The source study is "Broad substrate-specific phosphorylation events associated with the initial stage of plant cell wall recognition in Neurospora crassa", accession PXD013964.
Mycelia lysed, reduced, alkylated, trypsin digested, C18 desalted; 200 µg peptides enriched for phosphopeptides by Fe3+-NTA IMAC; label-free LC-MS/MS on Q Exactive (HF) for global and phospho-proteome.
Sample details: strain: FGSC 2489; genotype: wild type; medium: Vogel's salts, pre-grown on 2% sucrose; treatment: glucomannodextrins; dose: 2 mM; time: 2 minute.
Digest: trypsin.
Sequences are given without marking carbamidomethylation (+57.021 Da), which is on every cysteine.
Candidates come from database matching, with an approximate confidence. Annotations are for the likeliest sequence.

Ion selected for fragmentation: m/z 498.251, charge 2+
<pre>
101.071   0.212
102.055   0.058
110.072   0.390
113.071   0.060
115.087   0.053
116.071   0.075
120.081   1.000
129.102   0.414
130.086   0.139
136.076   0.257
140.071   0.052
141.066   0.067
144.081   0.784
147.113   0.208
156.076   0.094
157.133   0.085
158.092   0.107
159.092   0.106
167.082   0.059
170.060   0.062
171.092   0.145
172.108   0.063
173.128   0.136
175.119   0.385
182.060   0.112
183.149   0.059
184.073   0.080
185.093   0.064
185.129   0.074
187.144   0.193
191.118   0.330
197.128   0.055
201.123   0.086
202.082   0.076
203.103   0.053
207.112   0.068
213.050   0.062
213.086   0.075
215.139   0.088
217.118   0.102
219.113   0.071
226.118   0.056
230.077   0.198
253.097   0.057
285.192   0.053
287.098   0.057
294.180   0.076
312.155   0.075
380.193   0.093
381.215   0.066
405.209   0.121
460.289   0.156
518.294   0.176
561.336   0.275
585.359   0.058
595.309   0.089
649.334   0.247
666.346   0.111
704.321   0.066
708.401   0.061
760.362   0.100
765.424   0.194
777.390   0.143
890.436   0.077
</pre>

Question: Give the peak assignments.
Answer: 120.081 (immonium F); 175.119 (y1); 191.118 (a2); 649.334 (y5); 101.071 (immonium Q); 518.294 (y4); 777.390 (y6); 405.209 (y3); 158.092 (y1-NH3); 760.362 (y6-NH3); 380.193 (y6-H2O 2+); 219.113 (b2); 102.055 (immonium E)

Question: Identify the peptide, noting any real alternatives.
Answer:
- AFQMLTER	near certain